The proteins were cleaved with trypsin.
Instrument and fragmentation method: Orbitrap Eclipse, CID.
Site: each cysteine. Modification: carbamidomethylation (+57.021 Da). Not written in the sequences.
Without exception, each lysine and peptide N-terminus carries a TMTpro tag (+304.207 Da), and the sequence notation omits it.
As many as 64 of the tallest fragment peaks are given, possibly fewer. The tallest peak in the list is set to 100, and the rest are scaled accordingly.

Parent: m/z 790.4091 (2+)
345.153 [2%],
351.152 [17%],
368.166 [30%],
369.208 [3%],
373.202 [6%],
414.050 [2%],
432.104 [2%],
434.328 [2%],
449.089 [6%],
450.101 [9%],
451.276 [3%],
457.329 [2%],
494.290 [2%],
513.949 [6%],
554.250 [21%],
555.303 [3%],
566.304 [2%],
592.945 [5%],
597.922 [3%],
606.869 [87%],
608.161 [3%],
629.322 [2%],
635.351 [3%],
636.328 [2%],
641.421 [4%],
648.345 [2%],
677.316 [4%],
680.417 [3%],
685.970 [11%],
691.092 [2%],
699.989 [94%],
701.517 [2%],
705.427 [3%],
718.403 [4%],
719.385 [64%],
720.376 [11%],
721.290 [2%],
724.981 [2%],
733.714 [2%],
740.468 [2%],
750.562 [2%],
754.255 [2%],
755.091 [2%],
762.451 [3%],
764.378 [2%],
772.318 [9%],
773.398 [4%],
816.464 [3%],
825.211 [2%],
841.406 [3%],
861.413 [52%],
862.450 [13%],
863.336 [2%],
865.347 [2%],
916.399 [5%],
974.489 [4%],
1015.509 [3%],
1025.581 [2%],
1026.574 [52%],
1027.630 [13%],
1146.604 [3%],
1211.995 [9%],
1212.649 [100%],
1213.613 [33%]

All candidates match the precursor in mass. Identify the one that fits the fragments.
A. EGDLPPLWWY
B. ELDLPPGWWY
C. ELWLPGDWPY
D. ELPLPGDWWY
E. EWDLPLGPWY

The answer is A. Counting the matched b and y ions gives 10 for A, 5 for B, 1 for C, 5 for D and 3 for E.

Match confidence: 0.98
Peak labels: 368.17 [y2]; 554.25 [y3]; 719.39 [b4]; 720.38 [b4 M+1]; 764.38 [y5]; 816.46 [b5]; 861.41 [y6]; 974.49 [y7]; 1026.57 [b7]; 1146.60 [y9]; 1212.65 [b8]